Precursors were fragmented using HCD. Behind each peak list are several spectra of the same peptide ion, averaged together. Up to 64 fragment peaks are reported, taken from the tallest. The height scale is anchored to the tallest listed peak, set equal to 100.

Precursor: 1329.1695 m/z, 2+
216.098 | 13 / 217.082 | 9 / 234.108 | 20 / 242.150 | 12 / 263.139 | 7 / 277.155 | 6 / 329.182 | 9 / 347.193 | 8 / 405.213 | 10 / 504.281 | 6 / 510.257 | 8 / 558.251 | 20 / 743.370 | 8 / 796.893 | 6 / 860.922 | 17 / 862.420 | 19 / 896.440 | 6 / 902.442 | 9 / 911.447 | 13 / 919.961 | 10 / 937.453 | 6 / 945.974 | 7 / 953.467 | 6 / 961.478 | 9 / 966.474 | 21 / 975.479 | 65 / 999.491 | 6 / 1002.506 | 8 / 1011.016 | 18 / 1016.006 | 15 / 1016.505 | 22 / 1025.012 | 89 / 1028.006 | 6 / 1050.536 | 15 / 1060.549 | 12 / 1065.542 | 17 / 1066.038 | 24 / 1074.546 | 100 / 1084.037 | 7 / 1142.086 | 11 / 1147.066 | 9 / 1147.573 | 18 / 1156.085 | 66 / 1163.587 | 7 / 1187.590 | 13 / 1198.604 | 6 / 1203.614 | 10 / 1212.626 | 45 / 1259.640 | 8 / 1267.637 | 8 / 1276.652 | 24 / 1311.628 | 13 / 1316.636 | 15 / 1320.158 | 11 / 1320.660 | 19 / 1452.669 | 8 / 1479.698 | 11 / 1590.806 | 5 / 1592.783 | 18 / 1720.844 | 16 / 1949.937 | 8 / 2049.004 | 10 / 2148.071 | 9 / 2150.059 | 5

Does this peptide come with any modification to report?
Negative.

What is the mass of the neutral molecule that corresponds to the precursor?
2656.324 Da, which is the difference m/z − 1.00728 multiplied by 2.

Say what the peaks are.
y2-H2O 216.098; y2-NH3 217.082; y2 234.108; int. LQ 242.150; int. VY 263.139; int. YL 277.155; y3-H2O 329.182; y3 347.193; int. YLQ 405.213; int. VYLQ 504.281; y4 510.257; b7 558.251; b9 743.370; b16++ 796.893; b17++ 860.922; b10-H2O 862.420; b18-H2O++ 902.442; b18++ 911.447; b11 937.453; b19-H2O++ 966.474; b19++ 975.479; b20-H2O++ 1016.006; b20-NH3++ 1016.505; b20++ 1025.012; b12 1050.536; b21-NH3++ 1066.038; b21++ 1074.546; b22-H2O++ 1147.066; b22-NH3++ 1147.573; b22++ 1156.085; y21-NH3++ 1163.587; b13 1187.590; b23-H2O++ 1203.614; b23++ 1212.626; b24-H2O++ 1267.637; b24++ 1276.652; b14 1316.636; precursor-H2O++ 1320.158; precursor-NH3++ 1320.660; b15 1479.698; b16 1592.783; b17 1720.844; b19 1949.937; b20 2049.004; b21 2148.071

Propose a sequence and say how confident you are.
SGIGGADGKHGLHEYLQTQVVYLQS (confidence 99%)

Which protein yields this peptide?
Lactaldehyde dehydrogenase (aldA, P25553), residues 455 to 479.

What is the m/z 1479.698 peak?
The peak at m/z 1479.698 is the ion b15, which here means the first 15 residues (SGIGGADGKHGLHEY), charge 1+.

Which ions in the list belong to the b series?
b7, b9, b11, b12, b13, b14, b15, b16, b17, b18, b19, b20, b21, b22, b23 and b24.

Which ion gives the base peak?
You are looking at b21++ at m/z 1074.546, which corresponds to the first 21 residues (SGIGGADGKHGLHEYLQTQVV), charge 2+.